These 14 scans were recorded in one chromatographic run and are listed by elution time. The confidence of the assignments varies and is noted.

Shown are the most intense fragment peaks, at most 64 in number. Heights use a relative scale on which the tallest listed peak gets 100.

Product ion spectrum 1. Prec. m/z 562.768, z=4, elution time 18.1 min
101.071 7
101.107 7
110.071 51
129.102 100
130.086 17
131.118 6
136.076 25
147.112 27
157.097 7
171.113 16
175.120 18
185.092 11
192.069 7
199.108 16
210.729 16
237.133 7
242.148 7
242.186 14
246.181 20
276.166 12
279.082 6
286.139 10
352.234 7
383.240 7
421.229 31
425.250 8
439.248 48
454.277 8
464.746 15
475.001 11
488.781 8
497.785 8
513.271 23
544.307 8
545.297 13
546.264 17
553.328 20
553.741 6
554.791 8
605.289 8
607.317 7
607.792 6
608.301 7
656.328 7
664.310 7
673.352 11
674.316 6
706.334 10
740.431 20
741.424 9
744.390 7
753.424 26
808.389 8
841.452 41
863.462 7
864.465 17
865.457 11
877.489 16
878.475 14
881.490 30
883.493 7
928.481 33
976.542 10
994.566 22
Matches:
1. TTPTHSIHHAAAEGYQANADR	60%
2. anything else	40%
Peak assignments:
y1 +R 175.120
y5 546.264
y6 +Q 674.316
b14++ 706.334
b2-H2O 185.092
Imm-Q 101.071
Imm-H 110.071
Imm-Y 136.076

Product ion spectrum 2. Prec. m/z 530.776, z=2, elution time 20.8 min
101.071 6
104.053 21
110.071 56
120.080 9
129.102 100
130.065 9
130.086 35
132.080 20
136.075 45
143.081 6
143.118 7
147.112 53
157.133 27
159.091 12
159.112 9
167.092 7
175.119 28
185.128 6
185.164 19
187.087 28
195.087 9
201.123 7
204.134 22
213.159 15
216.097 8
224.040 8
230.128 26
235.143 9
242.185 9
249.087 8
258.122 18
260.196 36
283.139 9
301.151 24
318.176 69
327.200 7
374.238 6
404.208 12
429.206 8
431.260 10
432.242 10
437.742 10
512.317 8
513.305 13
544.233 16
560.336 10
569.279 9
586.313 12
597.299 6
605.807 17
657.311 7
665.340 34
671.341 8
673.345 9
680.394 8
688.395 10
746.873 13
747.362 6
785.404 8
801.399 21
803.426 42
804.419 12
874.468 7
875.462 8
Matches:
1. AWDQKGDLK	95%
Order not shown by the fragments: A1-W2, G6-D7
Peak assignments:
y1 +K 147.112
y2 +L 260.196
y4 +GD 432.242
y5 +K 560.336
y6 +Q 688.395
y7 +D 803.426
b2 +AW 258.122
y1-H2O 129.102
y1-NH3 130.086
y2-H2O 242.185
y7-H2O 785.404
a2 230.128
int. KGD 301.151
int. DQKG 429.206
Imm-Q 101.071
Imm-W 159.091

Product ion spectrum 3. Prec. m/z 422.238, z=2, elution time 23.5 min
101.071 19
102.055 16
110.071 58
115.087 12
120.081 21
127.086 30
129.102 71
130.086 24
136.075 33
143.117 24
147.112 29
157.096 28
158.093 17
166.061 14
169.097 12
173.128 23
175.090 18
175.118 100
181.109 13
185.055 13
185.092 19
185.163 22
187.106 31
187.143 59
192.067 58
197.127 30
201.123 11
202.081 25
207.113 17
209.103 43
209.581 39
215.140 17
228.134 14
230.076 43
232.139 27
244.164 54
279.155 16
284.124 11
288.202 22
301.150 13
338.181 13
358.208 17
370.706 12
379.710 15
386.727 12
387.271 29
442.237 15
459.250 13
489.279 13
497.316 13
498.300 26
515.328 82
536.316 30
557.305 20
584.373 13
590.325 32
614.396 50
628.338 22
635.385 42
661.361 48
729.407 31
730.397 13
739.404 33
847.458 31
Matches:
1. NDVQVLR	90%
Order not shown by the fragments: N1-D2
Peak assignments:
y1 +R 175.118
y2 +L 288.202
y3 +V 387.271
y4 +Q 515.328
y5 +V 614.396
b2 +ND 230.076
y1-NH3 158.093
y4-H2O 497.316
y4-NH3 498.300
a2 202.081
a3 301.150
Imm-Q 101.071

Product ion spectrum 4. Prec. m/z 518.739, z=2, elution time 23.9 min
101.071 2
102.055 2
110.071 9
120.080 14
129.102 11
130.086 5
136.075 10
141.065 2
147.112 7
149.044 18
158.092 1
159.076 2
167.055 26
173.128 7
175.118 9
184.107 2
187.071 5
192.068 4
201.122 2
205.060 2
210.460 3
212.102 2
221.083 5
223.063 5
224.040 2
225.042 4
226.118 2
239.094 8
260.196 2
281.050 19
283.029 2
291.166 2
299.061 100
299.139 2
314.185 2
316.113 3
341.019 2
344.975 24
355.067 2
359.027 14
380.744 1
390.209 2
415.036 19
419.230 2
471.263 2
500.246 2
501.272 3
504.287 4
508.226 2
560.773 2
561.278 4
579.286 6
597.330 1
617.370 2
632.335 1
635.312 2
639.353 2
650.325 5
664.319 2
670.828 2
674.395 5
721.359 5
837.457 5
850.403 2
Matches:
1. ADEAAGAFER	85%
2. anything else	15%
Order not shown by the fragments: A1-D2, G6-E9
Peak assignments:
y1 +R 175.118
y5 579.286
y6 +A 650.325
y7 +A 721.359
y8 +E 850.403
b2 +AD 187.071
b3 +E 316.113
y1-NH3 158.092
y5-H2O 561.278
a2 159.076
Imm-E 102.055
Imm-F 120.080

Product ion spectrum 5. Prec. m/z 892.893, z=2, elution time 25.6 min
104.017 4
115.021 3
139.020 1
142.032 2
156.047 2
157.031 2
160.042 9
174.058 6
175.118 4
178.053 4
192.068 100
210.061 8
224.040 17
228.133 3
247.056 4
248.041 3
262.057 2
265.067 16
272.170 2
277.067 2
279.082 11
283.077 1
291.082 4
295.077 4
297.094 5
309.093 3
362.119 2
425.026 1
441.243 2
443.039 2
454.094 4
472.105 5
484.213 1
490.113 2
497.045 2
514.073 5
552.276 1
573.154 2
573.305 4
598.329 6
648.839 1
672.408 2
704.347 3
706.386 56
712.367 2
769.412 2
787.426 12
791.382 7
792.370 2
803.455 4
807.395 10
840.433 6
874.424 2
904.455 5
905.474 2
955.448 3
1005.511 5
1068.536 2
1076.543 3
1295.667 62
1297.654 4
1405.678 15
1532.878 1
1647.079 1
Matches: no peptide assigned

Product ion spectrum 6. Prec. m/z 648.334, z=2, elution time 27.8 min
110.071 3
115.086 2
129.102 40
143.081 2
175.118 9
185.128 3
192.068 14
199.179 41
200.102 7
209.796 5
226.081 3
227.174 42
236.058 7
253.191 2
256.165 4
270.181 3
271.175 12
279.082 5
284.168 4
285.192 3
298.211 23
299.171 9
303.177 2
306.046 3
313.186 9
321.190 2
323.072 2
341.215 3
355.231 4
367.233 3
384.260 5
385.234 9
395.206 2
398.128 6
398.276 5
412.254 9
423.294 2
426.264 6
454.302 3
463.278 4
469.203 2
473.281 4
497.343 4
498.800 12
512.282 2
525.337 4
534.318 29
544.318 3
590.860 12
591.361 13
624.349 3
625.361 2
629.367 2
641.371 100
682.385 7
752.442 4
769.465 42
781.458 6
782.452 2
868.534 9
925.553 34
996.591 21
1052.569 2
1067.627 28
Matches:
1. ENGDVVGIVEHK	90%
Order not shown by the fragments: E1-N2, G3-V5, V9-E10, H11-K12
Peak assignments:
y2 +HK 284.168
y4 +VE 512.282
y5 +I 625.361
y6 +G 682.385
y7 +V 781.458
y10 +GDV 1052.569
y1-H2O 129.102
y3-H2O 395.206
b2-H2O 226.081
b4-H2O 398.128
Imm-H 110.071
Probable co-eluting peptide: LLAAGVKPAGLGAR/2 at m/z 647.40, with y1 175.118, b2 227.174, b3 298.211, y3 303.177, y5 473.281, b6 525.337, y6 544.318, y7 641.371, y8 769.465, y9 868.534, y10 925.553, y11 996.591, y12 1067.627

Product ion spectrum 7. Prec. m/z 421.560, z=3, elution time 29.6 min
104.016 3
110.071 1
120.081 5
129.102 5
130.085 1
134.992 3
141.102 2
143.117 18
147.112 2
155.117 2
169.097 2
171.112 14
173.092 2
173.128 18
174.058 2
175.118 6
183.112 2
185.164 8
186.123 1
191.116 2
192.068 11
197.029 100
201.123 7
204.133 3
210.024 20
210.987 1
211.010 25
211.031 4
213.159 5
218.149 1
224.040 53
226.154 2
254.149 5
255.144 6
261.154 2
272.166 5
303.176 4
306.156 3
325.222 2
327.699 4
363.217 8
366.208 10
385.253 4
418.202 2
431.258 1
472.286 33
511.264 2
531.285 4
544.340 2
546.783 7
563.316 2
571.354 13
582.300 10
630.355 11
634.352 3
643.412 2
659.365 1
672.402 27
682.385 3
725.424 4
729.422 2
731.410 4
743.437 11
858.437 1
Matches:
1. VAAFSVRPEMR	70%
2. anything else	30%
Peak assignments:
y1 +R 175.118
y2 +M 306.156
y8++ 511.264
y9++ +A 546.783
y10++ +A 582.300
b2 +VA 171.112
b7 731.410
b7++ 366.208
a2 143.117
Imm-F 120.081
Probable co-eluting peptide: VATVSLPR/2 at m/z 421.76, with y3 385.253, y4 472.286, y5 571.354, y6 672.402, y7 743.437

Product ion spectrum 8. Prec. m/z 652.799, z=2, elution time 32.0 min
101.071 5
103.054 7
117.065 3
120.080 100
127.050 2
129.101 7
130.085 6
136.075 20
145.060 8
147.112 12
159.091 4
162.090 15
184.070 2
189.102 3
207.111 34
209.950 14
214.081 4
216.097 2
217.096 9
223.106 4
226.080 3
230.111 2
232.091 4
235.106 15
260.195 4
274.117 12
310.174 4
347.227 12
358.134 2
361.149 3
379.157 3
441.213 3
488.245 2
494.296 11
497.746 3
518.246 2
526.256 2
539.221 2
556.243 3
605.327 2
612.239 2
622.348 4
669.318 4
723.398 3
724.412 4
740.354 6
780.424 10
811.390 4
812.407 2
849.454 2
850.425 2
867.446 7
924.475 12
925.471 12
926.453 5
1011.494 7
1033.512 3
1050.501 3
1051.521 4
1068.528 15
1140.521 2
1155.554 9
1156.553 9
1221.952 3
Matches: no peptide assigned

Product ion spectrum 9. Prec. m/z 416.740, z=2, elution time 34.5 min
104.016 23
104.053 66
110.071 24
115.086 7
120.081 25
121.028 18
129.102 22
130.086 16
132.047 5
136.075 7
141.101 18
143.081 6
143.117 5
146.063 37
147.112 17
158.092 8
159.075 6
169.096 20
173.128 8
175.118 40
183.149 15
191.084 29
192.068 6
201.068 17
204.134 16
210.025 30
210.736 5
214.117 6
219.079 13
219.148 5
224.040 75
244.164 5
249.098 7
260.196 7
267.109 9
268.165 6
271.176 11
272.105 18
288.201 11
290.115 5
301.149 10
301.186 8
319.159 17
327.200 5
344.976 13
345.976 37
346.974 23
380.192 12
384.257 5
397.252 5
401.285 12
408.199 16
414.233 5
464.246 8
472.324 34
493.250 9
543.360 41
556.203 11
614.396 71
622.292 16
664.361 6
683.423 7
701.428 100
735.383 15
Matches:
1. M(ox)AAAALLR	95%
Order not shown by the fragments: M1-A2
Peak assignments:
y1 +R 175.118
y2 +L 288.201
y3 +L 401.285
y4 +A 472.324
y5 +A 543.360
y6 +A 614.396
b2 +M(ox)A 219.079
b3 +A 290.115
y1-NH3 158.092
y2-NH3 271.176
y3-NH3 384.257
b2-H2O 201.068
b3-H2O 272.105
a2 191.084
int. AAA 214.117
int. AAAL 327.200
Imm-M 104.053

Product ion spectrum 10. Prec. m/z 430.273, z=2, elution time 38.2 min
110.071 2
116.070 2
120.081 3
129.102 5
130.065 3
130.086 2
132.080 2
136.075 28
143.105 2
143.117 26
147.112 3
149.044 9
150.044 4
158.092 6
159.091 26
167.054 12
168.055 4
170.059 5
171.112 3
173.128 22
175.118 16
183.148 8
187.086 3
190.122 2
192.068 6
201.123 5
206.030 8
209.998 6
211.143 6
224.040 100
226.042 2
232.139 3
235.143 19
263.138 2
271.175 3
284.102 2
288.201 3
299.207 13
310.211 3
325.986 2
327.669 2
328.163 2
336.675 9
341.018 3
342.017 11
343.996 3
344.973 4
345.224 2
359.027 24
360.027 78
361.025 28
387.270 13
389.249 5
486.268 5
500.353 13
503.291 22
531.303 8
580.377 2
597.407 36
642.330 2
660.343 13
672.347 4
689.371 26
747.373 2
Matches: not identified

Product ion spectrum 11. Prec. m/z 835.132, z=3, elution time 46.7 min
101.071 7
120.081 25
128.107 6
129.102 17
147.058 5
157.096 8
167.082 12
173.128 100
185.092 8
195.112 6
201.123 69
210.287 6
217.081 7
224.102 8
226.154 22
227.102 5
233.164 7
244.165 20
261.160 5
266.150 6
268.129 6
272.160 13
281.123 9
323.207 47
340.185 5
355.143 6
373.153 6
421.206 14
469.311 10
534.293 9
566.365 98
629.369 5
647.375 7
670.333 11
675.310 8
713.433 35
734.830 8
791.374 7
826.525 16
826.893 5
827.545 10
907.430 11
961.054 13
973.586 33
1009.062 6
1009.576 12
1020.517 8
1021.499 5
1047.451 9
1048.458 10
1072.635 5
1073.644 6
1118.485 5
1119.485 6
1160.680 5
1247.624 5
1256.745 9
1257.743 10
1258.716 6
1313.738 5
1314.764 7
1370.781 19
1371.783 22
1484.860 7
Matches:
1. RASFIM(ox)PSIIDRSPIVVAVSSGGK	45%
2. anything else	55%
Peak assignments:
y3 +GGK 261.160
y6 +VSS 534.293
y13 1256.745
y14 +D 1371.783
y15 +I 1484.860
y1-H2O 129.102
Imm-F 120.081
y13 M+1 1257.743

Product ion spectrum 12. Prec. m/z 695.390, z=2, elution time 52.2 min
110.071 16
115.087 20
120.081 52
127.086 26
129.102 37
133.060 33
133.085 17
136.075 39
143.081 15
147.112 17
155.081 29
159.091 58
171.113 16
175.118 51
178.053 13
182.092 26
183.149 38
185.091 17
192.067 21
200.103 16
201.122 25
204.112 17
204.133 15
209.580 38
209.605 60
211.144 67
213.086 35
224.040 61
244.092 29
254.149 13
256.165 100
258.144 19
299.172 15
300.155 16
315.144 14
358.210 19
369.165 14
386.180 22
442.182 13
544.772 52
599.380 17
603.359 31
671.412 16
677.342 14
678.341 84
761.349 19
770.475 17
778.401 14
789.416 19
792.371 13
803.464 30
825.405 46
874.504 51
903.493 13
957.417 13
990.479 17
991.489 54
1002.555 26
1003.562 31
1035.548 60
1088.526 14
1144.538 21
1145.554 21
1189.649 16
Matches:
1. AAIVPLFPVYDGK	85%
2. anything else	15%
Order not shown by the fragments: P5-L6, P8-D11
Peak assignments:
y1 +K 147.112
y2 +G 204.133
y6 678.341
y7 +F 825.405
y9 +PL 1035.548
b2 +AA 143.081
b3 +I 256.165
y1-H2O 129.102
a2 115.087
int. PLF 358.210
Imm-F 120.081
Imm-Y 136.075

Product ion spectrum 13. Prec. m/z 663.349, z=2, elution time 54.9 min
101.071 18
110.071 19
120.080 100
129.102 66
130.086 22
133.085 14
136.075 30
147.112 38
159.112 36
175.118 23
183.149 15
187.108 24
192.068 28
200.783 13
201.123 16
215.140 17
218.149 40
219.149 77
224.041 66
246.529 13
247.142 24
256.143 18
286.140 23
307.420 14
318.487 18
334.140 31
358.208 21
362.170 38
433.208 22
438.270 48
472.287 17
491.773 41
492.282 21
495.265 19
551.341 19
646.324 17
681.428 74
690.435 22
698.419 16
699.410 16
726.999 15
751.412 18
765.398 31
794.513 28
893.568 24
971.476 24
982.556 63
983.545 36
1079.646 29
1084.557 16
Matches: unassigned

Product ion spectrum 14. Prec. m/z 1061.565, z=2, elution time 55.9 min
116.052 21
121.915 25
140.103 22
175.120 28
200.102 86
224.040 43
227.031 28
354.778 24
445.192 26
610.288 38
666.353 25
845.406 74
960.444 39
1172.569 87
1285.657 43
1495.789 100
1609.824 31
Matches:
1. AQIAENPLILVDGSSYLYR	90%
Order not shown by the fragments: A1-Q2, I3-E5, P7-L8, L10-V11, G13-Y18
Peak assignments:
y1 +R 175.120
y7 845.406
y8 +D 960.444
y10 +LV 1172.569
y11 +I 1285.657
y13 +PL 1495.789
y14 +N 1609.824
b2 +AQ 200.102
b6-NH3 610.288

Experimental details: The peptides come from proteins digested with trypsin. Instrument: Q Exactive HF.